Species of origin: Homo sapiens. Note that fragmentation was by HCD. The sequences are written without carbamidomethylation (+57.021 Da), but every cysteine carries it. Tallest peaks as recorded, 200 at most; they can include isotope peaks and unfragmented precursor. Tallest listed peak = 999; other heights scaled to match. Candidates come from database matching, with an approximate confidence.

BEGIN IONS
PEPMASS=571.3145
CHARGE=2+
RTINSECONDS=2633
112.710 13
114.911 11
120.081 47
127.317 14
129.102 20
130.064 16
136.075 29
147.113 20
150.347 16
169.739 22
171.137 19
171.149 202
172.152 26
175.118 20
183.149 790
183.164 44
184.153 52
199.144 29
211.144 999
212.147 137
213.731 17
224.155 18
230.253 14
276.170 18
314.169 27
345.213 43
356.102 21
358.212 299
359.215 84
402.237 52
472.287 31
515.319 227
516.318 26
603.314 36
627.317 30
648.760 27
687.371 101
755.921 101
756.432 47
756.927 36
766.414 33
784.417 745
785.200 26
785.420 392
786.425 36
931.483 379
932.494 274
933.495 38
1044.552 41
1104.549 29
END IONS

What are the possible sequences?
PLFPGDLGPTK - high, 99%

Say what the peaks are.
y1: 147.113
y3: 345.213
y4: 402.237
y5: 515.319
y7: 687.371
y8: 784.417
y9: 931.483
y10: 1044.552
b2: 211.144
b3: 358.212
b6: 627.317
y1-18: 129.102
y8-18: 766.414
a2: 183.149
Imm-F: 120.081
a2 M+1: 184.153
b2 M+1: 212.147
b3 M+1: 359.215
y5 M+1: 516.318
y8 M+1: 785.420
y8 M+2: 786.425
y9 M+1: 932.494
y9 M+2: 933.495

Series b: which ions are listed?
b2, b3 and b6.